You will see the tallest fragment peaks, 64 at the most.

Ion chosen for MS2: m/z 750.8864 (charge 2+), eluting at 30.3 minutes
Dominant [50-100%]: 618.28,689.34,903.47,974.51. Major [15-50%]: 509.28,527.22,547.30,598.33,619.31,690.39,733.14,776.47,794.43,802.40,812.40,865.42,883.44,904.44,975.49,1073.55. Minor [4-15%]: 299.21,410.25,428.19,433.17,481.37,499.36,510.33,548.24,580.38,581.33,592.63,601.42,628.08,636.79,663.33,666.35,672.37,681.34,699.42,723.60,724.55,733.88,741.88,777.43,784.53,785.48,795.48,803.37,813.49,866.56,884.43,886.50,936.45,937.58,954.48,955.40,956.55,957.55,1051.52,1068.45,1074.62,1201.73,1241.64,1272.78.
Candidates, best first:
1. EVAQVATIAANGDNK, near certain, 99%
Calculated monoisotopic mass: 1499.7580 Da | Mass error: +0.2 ppm | Intensity explained: 84% | Backbone bonds with an ion: 10 of 14 | Observed mass: 1499.758 Da
What each peak is: 410.25 = b4-H2O; 428.19 = b4; 433.17 = y4; 499.36 = a5; 509.28 = b5-H2O; 527.22 = b5; 547.30 = y5; 548.24 = y5 M+1; 580.38 = b6-H2O; 598.33 = b6; 601.42 = y12²⁺; 618.28 = y6; 619.31 = y6 M+1; 636.79 = y13²⁺; 672.37 = y7-NH3; 681.34 = b7-H2O; 689.34 = y7; 690.39 = y7 M+1; 699.42 = b7; 741.88 = precursor-H2O²⁺; 785.48 = y8-NH3; 794.43 = b8-H2O; 795.48 = b8-H2O M+1; 802.40 = y8; 803.37 = y8 M+1; 812.40 = b8; 813.49 = b8 M+1; 865.42 = b9-H2O; 883.44 = b9; 884.43 = b9 M+1; 886.50 = y9-NH3; 903.47 = y9; 904.44 = y9 M+1; 936.45 = b10-H2O; 954.48 = b10; 955.40 = b10 M+1; 956.55 = y10-H2O; 957.55 = y10-NH3; 974.51 = y10; 975.49 = y10 M+1; 1051.52 = b11-NH3; 1068.45 = b11; 1073.55 = y11; 1074.62 = y11 M+1; 1201.73 = y12; 1272.78 = y13

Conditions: Sample details: run type: fraction series; organism: Methanosaeta and Candidatus Velamenicoccus archaeovorus (enrichment culture); material: cells; medium: methanogenic medium with limonene as carbon source; extract: 10 000 S pellet (10kS cells); fraction: gel slice 04. The peptides come from proteins digested with trypsin. The mass spectrometer used was LTQ Orbitrap Velos, with CID as the fragmentation method. Fragment tolerance: 0.5 m/z.